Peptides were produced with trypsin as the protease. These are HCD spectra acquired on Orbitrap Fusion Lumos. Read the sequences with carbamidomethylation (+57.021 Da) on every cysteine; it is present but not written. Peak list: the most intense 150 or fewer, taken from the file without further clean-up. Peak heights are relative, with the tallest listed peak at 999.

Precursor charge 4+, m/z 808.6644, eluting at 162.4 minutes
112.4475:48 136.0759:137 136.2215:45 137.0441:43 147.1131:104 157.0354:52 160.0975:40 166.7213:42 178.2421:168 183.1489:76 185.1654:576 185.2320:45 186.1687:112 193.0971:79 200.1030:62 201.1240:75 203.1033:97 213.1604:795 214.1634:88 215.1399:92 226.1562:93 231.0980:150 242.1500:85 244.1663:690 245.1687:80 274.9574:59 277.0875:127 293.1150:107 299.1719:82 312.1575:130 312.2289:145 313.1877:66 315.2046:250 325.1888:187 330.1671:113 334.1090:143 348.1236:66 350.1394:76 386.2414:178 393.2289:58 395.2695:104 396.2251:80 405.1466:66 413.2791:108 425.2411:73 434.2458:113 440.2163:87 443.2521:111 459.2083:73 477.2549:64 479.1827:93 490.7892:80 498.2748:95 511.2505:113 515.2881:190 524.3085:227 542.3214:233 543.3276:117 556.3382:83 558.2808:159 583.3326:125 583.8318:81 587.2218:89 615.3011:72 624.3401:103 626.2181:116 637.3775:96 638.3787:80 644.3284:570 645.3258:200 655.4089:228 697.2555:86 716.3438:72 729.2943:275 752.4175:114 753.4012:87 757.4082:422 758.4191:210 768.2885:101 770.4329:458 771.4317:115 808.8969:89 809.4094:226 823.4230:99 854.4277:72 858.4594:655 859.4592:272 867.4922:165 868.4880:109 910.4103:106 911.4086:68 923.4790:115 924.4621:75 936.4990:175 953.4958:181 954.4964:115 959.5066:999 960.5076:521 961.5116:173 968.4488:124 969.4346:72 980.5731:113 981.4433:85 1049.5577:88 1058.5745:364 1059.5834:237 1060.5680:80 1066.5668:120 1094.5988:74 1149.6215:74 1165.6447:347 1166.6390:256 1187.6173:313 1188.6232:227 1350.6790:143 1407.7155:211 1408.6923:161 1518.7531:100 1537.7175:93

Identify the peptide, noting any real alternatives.
  VIVTEIDPINALQAAM[Oxidation]EGYEVTTLEEAAPK, 99%

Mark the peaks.
147.1131	y1
244.1663	y2
315.2046	y3
386.2414	y4
515.2881	y5
644.3284	y6
757.4082	y7
858.4594	y8
959.5066	y9
1058.5745	y10
1187.6173	y11
1350.6790	y12
1407.7155	y13
213.1604	b2
312.2289	b3
413.2791	b4
542.3214	b5
655.4089	b6
770.4329	b7
867.4922	b8
980.5731	b9
1094.5988	b10
1165.6447	b11
226.1562	y2-H2O
1518.7531	y14-H2O
968.4488	y18-H2O++
395.2695	b4-H2O
524.3085	b5-H2O
752.4175	b7-H2O
185.1654	a2
200.1030	int QA
201.1240	int VT
203.1033	int TT
215.1399	int TL
231.0980	int TE
242.1500	int LQ
277.0875	int M[Oxidation]E
293.1150	int YE
299.1719	int INA
312.1575	int VTE-H2O
313.1877	int ALQ
325.1888	int PIN
330.1671	int VTE
334.1090	int M[Oxidation]EG
348.1236	int AM[Oxidation]E
396.2251	int PINA
405.1466	int AM[Oxidation]EG
440.2163	int DPIN
443.2521	int IVTE
459.2083	int TEID
136.0759	immonium Y
186.1687	a2 M+1
214.1634	b2 M+1
245.1687	y2 M+1
543.3276	b5 M+1
645.3258	y6 M+1
771.4317	b7 M+1
859.4592	y8 M+1
868.4880	b8 M+1
960.5076	y9 M+1
961.5116	y9 M+2
1059.5834	y10 M+1
1166.6390	b11 M+1
1188.6232	y11 M+1

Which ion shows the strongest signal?
The identity of the m/z 959.5066 peak is y9: the last 9 residues (TTLEEAAPK), charge 1+.

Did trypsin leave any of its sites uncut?
Zero missed sites.